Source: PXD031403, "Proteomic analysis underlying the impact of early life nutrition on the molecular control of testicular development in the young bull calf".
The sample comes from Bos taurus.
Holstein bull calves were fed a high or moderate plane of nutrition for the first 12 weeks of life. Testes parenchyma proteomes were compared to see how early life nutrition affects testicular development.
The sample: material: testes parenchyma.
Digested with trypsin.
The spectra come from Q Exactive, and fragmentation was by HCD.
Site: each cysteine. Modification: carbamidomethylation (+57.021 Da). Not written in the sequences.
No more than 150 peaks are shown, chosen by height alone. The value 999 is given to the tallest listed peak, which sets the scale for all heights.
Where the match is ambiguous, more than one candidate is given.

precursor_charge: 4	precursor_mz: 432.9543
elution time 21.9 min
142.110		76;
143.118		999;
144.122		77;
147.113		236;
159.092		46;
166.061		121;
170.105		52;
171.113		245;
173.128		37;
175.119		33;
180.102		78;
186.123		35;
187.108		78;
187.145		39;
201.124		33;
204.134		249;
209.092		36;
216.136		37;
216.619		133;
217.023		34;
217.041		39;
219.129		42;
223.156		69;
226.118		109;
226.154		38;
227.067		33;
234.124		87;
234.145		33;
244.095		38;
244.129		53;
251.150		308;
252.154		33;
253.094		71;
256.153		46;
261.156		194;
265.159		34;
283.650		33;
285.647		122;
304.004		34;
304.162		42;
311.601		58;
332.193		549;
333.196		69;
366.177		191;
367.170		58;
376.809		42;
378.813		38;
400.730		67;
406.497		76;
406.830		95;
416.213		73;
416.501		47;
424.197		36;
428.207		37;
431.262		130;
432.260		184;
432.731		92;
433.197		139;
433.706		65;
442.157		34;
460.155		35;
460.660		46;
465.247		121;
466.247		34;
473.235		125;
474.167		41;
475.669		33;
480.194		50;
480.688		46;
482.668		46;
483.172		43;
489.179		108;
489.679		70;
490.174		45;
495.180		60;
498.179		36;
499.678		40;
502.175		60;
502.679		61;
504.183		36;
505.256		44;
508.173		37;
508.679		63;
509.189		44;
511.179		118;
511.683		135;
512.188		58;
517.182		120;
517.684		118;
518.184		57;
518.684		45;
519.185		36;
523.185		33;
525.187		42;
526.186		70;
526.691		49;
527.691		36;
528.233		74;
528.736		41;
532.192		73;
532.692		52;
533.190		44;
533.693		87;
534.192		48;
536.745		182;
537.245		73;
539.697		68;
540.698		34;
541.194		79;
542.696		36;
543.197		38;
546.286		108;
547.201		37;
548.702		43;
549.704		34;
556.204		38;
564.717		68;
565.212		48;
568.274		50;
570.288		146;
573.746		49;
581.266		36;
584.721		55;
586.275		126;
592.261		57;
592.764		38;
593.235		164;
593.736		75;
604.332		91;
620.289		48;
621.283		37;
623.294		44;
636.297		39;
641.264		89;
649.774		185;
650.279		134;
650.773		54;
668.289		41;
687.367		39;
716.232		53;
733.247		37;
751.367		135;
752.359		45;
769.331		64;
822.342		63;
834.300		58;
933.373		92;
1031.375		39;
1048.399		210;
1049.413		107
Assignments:
* 147.113 = y1 +K
* 261.156 = y2 +N
* 332.193 = y3 +A
* 431.262 = y4 +V
* 216.136 = y4^2
* 546.286 = y5 +D
* 251.150 = b2 +IH
* 366.177 = b3 +D
* 465.247 = b4 +V
* 283.650 = b5^2 +T
* 592.261 = b10^2
* 649.774 = b11^2 +D
* 528.233 = b14^3 +VAN
* 244.129 = y2-17
* 573.746 = y10-17^2
* 641.264 = b11-17^2
* 223.156 = a2
* 252.154 = b2 13C
* 333.196 = y3 13C
* 466.247 = b4 13C
* 592.764 = b10^2 13C
* 650.279 = b11^2 13C
Top candidate: IHDVTGRDCQ[+0.9840]DVANK
Estimated confidence: about even, 60%
Close rivals: IHDVTGR[+0.9840]DCQDVANK [less likely, 15%]